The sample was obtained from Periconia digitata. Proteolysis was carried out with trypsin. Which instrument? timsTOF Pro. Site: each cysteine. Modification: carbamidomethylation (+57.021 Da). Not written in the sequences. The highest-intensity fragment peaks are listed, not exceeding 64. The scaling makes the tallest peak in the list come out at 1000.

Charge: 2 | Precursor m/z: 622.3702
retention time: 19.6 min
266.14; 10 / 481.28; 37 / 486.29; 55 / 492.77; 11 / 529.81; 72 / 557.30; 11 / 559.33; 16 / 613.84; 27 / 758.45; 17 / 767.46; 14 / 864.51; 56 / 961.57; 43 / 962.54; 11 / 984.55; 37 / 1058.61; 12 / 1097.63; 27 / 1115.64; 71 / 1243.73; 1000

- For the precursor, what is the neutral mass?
  It comes to 1242.726 Da, via (m/z − 1.00728) × 2.

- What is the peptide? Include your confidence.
  KGPPPPALPELK
How sure: 99%

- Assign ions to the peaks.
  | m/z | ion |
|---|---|
| 266.14 | b3-NH3 |
| 481.28 | y9++ |
| 486.29 | y4 |
| 492.77 | b10++ |
| 529.81 | y10++ |
| 557.30 | b6-NH3 |
| 613.84 | precursor-NH3++ |
| 758.45 | b8 |
| 767.46 | y7 |
| 864.51 | y8 |
| 961.57 | y9 |
| 984.55 | b10 |
| 1058.61 | y10 |
| 1097.63 | b11 |
| 1115.64 | y11 |
| 1243.73 | precursor |

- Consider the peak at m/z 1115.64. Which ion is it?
  m/z 1115.64 is due to y11, that is, the last 11 residues (GPPPPALPELK), charge 1+.

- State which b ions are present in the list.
  b8, b10 and b11.

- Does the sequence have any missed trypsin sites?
  No cut occurred after K1, so the count is 1.

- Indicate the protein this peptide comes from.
  Uncharacterized protein (PDIGIT_LOCUS13406, A0A9W4UQ28), residues 184 to 195.